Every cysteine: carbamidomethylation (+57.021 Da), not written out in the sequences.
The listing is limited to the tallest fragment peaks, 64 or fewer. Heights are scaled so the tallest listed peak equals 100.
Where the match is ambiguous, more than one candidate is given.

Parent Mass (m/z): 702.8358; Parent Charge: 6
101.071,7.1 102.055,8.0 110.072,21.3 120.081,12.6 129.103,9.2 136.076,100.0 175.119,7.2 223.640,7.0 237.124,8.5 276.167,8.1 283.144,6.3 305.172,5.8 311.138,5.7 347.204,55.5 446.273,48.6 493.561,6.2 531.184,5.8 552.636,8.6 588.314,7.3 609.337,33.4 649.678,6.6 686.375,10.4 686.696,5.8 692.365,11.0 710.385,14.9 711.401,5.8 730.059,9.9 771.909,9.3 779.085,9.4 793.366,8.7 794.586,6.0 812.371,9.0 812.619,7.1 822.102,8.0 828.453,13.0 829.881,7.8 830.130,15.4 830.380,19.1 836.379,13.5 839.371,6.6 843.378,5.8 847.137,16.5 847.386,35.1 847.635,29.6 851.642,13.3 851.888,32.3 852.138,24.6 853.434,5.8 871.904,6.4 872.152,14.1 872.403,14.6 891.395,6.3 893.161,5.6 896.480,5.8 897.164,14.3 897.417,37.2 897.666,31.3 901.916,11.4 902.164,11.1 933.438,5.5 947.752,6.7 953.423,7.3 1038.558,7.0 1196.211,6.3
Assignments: [(175.12, "y1"), (276.17, "y2"), (347.20, "y3"), (446.27, "y4"), (223.64, "y4 2+"), (609.34, "y5"), (305.17, "y5 2+"), (710.39, "y6"), (896.48, "y8"), (1038.56, "y10"), (588.31, "y11 2+"), (686.38, "y13 2+"), (771.91, "y15 2+"), (853.43, "y16 2+"), (531.18, "b4"), (839.37, "b14 2+"), (953.42, "b16 2+"), (793.37, "b20 3+"), (836.38, "b21 3+"), (947.75, "b24 3+"), (101.07, "immonium Q"), (102.06, "immonium E"), (110.07, "immonium H"), (136.08, "immonium Y")]
What it could be:
1. HYDDQGRKVDEYGNVEKQTDEYGNPVHAASVTYVATR (90%)
Elemental formula: C181H271N53O64; Bonds covered: 16 of 36; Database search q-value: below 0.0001; Measured neutral mass: 4210.971 Da

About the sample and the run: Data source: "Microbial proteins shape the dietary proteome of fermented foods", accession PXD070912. Sample details: material: tempeh; extract: SDS lysate, S-Trap tryptic peptides. Digestion protease: trypsin. Mass spectrometer Orbitrap Exploris 480, fragmentation HCD.